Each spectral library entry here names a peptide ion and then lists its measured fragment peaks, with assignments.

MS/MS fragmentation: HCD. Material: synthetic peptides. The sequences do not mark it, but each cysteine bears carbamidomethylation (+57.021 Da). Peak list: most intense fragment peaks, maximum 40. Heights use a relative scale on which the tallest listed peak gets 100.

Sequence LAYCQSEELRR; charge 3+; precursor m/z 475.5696
<pre>
776.390 / 7
675.382 / 10
673.344 / 1
672.843 / 1
656.309 / 55 [y(10)²⁺]
629.324 / 1
620.790 / 100 [y(9)²⁺]
612.279 / 1 [y(9)-NH3²⁺]
600.351 / 1
580.783 / 4
539.259 / 22 [y(8)²⁺]
459.243 / 6 [y(7)²⁺]
457.740 / 2
424.237 / 3
414.196 / 14 [y(9)³⁺]
395.214 / 2 [y(6)²⁺]
388.719 / 3
379.714 / 13
374.703 / 3
338.195 / 6
328.200 / 1
258.108 / 4
185.128 / 13 [b(2)]
175.108 / 2
157.134 / 16 [a(2)]
136.076 / 5 [Y immonium]
120.081 / 1
</pre>
Probability: 99%

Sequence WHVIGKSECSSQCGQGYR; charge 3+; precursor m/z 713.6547
<pre>
1418.545 / 33 [y(12)]
1332.541 / 8
1331.494 / 15 [y(11)]
1203.473 / 10
1202.447 / 25 [y(10)]
1184.468 / 7 [y(10)-H2O]
1042.436 / 26 [y(9)]
1025.436 / 7
955.398 / 24 [y(8)]
938.380 / 8 [y(8)-NH3]
868.374 / 23 [y(7)]
851.347 / 8 [y(7)-NH3]
741.325 / 10
740.312 / 53 [y(6)]
723.290 / 7 [y(6)-NH3]
681.323 / 11
580.284 / 34 [y(5)]
576.293 / 9
423.212 / 29 [b(3)]
395.205 / 14 [y(3)]
324.145 / 100 [b(2)]
307.118 / 33
272.172 / 7
237.135 / 19 [internal HV]
224.118 / 33
209.140 / 24 [internal HV-CO]
195.088 / 13
186.124 / 38 [internal GK]
185.164 / 16
175.119 / 25 [y(1)]
170.060 / 9
166.061 / 13
159.091 / 40 [W immonium]
158.093 / 7 [y(1)-NH3]
147.112 / 10
136.076 / 11 [Y immonium]
133.043 / 15 [C(cam) immonium]
130.086 / 8
129.102 / 73
110.071 / 43 [H immonium]
</pre>
Probability: 99%